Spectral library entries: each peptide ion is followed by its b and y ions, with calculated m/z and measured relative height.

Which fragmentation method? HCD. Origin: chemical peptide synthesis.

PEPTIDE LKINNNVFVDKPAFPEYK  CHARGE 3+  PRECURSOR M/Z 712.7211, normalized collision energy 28
147.113 (0.15) y1
242.186 (0.43) b2
310.176 (0.54) y2
342.174 (0.02) y5++
349.203 (0.04) b6++
355.270 (0.14) b3
398.737 (0.04) b7++
426.219 (0.21) y7++
439.219 (0.02) y3
469.313 (0.02) b4
472.272 (0.02) b8++
490.266 (0.21) y8++
536.271 (0.50) y4
547.779 (0.04) y9++
583.356 (0.02) b5
597.314 (0.04) y10++
643.367 (0.02) b11++
670.848 (0.09) y11++
683.340 (0.12) y5
691.893 (0.01) b12++
697.399 (0.06) b6
720.382 (0.04) y12++
754.377 (0.09) y6
777.404 (0.05) y13++
796.468 (0.21) b7
800.946 (0.06) b14++
834.425 (0.11) y14++
851.430 (1.00) y7
891.446 (0.39) y15++
913.994 (0.14) b16++
943.536 (0.15) b8
947.989 (0.73) y16++
979.525 (0.12) y8
995.525 (0.02) b17++
1012.036 (0.02) y17++
1042.604 (0.15) b9
1094.552 (0.19) y9
1157.631 (0.21) b10
1193.620 (0.12) y10
1285.726 (0.05) b11
1340.688 (0.18) y11
1439.757 (0.02) y12

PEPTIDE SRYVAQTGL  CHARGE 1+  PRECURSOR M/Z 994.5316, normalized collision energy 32
244.140 (1.00) b2
290.171 (0.60) y3
407.204 (0.38) b3
418.230 (0.60) y4
506.272 (0.38) b4
577.309 (0.62) b5
705.368 (0.38) b6
751.398 (0.31) y7
863.437 (0.57) b8

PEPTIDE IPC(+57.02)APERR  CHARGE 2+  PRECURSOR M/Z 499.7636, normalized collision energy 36
175.119 (0.23) y1
211.144 (0.04) b2
279.161 (0.02) y4++
314.680 (0.03) y5++
331.220 (0.10) y2
371.175 (0.04) b3
394.695 (0.07) y6++
442.212 (0.03) b4
443.222 (1.00) y7++
557.315 (0.09) y4
628.353 (0.05) y5
668.307 (0.03) b6
788.383 (0.08) y6
824.408 (0.03) b7
885.436 (0.04) y7

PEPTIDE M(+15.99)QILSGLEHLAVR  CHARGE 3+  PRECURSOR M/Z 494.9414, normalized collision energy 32
175.119 (0.19) y1
274.187 (0.06) y2
276.101 (0.37) b2
298.187 (0.33) y5++
345.224 (0.37) y3
362.709 (0.09) y6++
389.185 (0.25) b3
419.251 (0.07) y7++
447.761 (0.38) y8++
458.309 (0.42) y4
491.277 (1.00) y9++
502.269 (0.01) b4
513.258 (0.02) b9++
547.819 (0.69) y10++
595.367 (0.42) y5
604.362 (0.18) y11++
646.323 (0.01) b6
724.410 (0.24) y6
837.494 (0.04) y7
894.516 (0.13) y8
981.548 (0.27) y9
1094.632 (0.05) y10

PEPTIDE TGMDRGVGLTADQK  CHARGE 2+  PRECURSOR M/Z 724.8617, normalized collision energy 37
147.113 (0.31) y1
159.076 (0.05) b2
275.171 (0.25) y2
390.198 (0.08) y3
461.235 (0.07) y4
494.748 (0.04) b10++
561.245 (0.10) b5
562.283 (0.11) y5
717.335 (0.14) b7
732.389 (0.05) y7
774.356 (0.17) b8
887.440 (0.26) b9
988.488 (0.16) b10
1059.525 (0.09) b11
1174.552 (1.00) b12
1302.611 (0.07) b13

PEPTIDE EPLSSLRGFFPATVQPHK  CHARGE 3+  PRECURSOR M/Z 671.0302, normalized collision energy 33
147.113 (0.18) y1
227.103 (0.07) b2
284.172 (0.18) y2
355.203 (0.04) y6++
381.224 (1.00) y3
390.722 (0.03) y7++
439.248 (0.53) y8++
509.283 (0.09) y4
512.782 (0.07) y9++
608.352 (0.17) y5
614.827 (0.02) y11++
692.878 (0.04) y12++
709.399 (0.55) y6
749.420 (0.12) y13++
780.436 (0.44) y7
792.936 (0.19) y14++
836.452 (0.39) y15++
877.489 (0.92) y8
892.994 (0.20) y16++
941.520 (0.36) y17++
987.526 (0.04) b9
1024.557 (0.06) y9
1134.594 (0.09) b10

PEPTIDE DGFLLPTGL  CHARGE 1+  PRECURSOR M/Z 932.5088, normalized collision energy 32
189.123 (0.02) y2
290.171 (0.13) y3
320.124 (0.88) b3
387.224 (1.00) y4
433.208 (0.33) b4
500.308 (0.13) y5
546.292 (0.03) b5

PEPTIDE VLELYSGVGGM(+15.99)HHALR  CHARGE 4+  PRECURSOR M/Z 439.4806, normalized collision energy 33
175.119 (0.21) y1
213.160 (0.34) b2
248.653 (0.03) y4++
279.810 (0.02) y7+++
288.203 (0.08) y2
298.817 (0.04) y8+++
317.183 (0.20) y5++
331.840 (0.01) y9+++
342.202 (0.36) b3
359.240 (0.27) y3
390.700 (0.07) y6++
419.211 (0.12) y7++
447.722 (1.00) y8++
455.286 (0.10) b4
496.299 (0.47) y4
497.256 (0.11) y9++
525.767 (0.25) y10++
569.283 (0.29) y11++
618.350 (0.02) b5
633.358 (0.22) y5
650.814 (0.08) y12++
707.356 (0.02) y13++
762.403 (0.02) b7
771.878 (0.01) y14++
780.393 (0.03) y6
837.415 (0.03) y7
894.436 (0.08) y8
993.505 (0.02) y9

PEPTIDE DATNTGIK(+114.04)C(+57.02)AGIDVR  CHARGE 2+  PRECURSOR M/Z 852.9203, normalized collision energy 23
175.119 (0.18) y1
187.071 (0.07) b2
274.187 (0.89) y2
288.119 (0.08) b3
389.214 (0.46) y3
402.162 (0.08) b4
502.298 (0.09) y4
503.210 (0.41) b5
559.320 (0.48) y5
560.231 (0.13) b6
601.819 (0.06) y10++
630.357 (0.29) y6
652.343 (0.36) y11++
673.315 (0.21) b7
709.364 (0.52) y12++
759.888 (0.74) y13++
790.388 (0.75) y7
795.407 (0.19) y14++
915.453 (0.28) b8
1032.526 (1.00) y8
1075.484 (0.13) b9
1145.609 (0.19) y9
1146.521 (0.16) b10
1202.631 (0.79) y10
1303.679 (0.19) y11
1316.626 (0.18) b12
1417.722 (0.08) y12
1431.653 (0.36) b13
1530.722 (0.07) b14

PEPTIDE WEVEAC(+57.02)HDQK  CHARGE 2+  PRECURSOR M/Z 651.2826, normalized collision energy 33
147.113 (0.53) y1
275.171 (0.28) y2
316.129 (0.88) b2
390.198 (0.13) y3
415.198 (0.10) b3
493.722 (0.17) y8++
527.257 (0.19) y4
687.288 (0.28) y5
758.325 (0.38) y6
887.368 (0.48) y7
986.436 (1.00) y8
1027.394 (0.20) b8
1115.479 (0.25) y9